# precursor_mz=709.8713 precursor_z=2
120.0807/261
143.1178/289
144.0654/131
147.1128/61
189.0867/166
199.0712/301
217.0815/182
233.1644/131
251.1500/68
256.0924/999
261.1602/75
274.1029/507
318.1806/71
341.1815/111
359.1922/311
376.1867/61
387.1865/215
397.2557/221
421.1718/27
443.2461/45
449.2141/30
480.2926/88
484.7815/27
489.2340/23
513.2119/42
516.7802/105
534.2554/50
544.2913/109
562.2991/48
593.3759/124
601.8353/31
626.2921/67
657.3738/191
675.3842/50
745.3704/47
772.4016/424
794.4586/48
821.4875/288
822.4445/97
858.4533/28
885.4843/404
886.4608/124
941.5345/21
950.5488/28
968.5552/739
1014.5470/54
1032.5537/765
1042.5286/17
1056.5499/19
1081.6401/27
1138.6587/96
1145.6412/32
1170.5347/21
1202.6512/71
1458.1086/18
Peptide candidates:
* DTGIFLDLM[+15.9949]HLK: 99%
Modifications: oxidation on M9
Monoisotopic mass: 1417.7275 Da
Backbone bonds with an ion: 9 of 11
Protein: X-ray repair cross-complementing protein 6 (XRCC6, P12956)
Protein positions: 195-206
Neutral mass: 1417.728 Da
Order not shown by the fragments: D1-T2, H10-L11
Peak annotations: imm(F) (120.08) | y1 (147.11) | a2 (189.09) | b2-H2O (199.07) | b2 (217.08) | int. IF-CO (233.16) | int. HL (251.15) | b3-H2O (256.09) | int. IF (261.16) | b3 (274.10) | int. GIF (318.18) | a4 (359.19) | int. FLD (376.19) | b4 (387.19) | y3 (397.26) | y7++ (443.25) | y4-CH4SO (480.29) | y8-CH4SO++ (484.78) | int. LDLM[+15.9949] (489.23) | int. DLM[+15.9949]H (513.21) | y8++ (516.78) | b5 (534.26) | y4 (544.29) | y5-CH4SO (593.38) | y10++ (601.84) | y5 (657.37) | y6 (772.40) | y7-CH4SO (821.49) | y7 (885.48) | y8-CH4SO (968.56) | y8-H2O (1014.55) | y8 (1032.55) | y9-CH4SO (1081.64) | y10-CH4SO (1138.66) | y9 (1145.64) | y10 (1202.65)

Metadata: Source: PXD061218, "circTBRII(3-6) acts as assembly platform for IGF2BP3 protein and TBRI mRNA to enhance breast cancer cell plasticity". The sample originates from Homo sapiens. enzyme=trypsin. The mass spectrometer used was Orbitrap Exploris 480, with HCD as the fragmentation method.